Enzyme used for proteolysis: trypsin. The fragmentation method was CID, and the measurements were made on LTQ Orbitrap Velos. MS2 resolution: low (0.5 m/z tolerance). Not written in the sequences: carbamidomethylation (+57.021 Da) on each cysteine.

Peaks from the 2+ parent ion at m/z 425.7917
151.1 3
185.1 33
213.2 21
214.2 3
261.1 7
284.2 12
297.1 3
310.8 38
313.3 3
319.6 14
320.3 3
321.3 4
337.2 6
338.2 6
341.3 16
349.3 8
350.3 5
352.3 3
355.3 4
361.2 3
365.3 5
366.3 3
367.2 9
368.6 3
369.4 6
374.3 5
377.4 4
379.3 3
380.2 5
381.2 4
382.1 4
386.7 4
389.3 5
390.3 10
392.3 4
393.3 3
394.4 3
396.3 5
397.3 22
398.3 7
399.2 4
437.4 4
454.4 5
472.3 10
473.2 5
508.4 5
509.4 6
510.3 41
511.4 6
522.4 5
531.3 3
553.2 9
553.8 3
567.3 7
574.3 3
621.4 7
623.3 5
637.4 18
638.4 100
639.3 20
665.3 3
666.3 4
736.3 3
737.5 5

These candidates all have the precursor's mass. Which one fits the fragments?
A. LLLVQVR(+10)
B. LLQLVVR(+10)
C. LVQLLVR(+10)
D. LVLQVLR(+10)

Best fit: C

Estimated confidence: 0.99
Marked peaks: y1 or a2 at 185.1; b2 at 213.2; y2 at 284.2; y5^2 at 319.6; b3 at 341.3; y3-H2O at 379.3; y3-NH3 at 380.2; y3 at 397.3; y3 isotope at 398.3; b4 at 454.4; y4 at 510.3; y4 isotope at 511.4; y5-NH3 at 621.4; y5 at 638.4; y5 isotope at 639.3; y6 at 737.5